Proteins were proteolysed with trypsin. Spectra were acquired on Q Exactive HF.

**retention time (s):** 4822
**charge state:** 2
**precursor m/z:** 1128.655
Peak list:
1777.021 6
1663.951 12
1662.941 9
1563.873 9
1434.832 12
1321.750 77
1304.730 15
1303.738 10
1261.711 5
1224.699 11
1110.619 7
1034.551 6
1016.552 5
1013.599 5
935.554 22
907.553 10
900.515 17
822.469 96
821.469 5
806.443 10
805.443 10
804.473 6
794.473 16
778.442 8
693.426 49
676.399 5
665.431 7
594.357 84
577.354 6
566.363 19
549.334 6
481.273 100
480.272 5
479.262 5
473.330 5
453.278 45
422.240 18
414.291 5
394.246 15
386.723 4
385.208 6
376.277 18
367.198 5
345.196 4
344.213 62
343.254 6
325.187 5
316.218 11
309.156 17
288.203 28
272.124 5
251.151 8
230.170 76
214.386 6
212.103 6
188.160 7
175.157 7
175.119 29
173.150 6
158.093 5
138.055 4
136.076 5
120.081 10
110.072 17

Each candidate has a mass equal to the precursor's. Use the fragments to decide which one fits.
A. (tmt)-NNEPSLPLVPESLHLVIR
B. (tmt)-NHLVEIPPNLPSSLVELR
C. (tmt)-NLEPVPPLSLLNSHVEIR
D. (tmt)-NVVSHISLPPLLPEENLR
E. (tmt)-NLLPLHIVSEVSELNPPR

B, sequence (tmt)-NHLVEIPPNLPSSLVELR. Matched b and y ions: 3 for A, 15 for B, 4 for C, 3 for D and 3 for E.

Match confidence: high, 99%
What each peak is:
481.273: b2
822.469: b5
594.357: b3
1321.750: y12
230.170: whole tag
344.213: b1
693.426: b4
453.278: a2
175.119: y1
288.203: y2
935.554: b6
566.363: a3
422.240: internal-IPPN
110.072: immonium H
900.515: y8
309.156: internal-PPN
794.473: a5
1304.730: y12-NH3
1434.832: y13
1663.951: y15 iso1
1224.699: y11
316.218: a1
907.553: a6
806.443: b5-NH3 iso1
805.443: b5-NH3
1303.738: y12-H2O
1563.873: y14
1662.941: y15
251.151: internal-HL
665.431: a4
1110.619: y10-NH3
385.208: internal-LPSS
212.103: internal-PN
272.124: internal-PSS
479.262: internal-HLVE
325.187: internal-PNL
1013.599: y9
676.399: b4-NH3
158.093: y1-NH3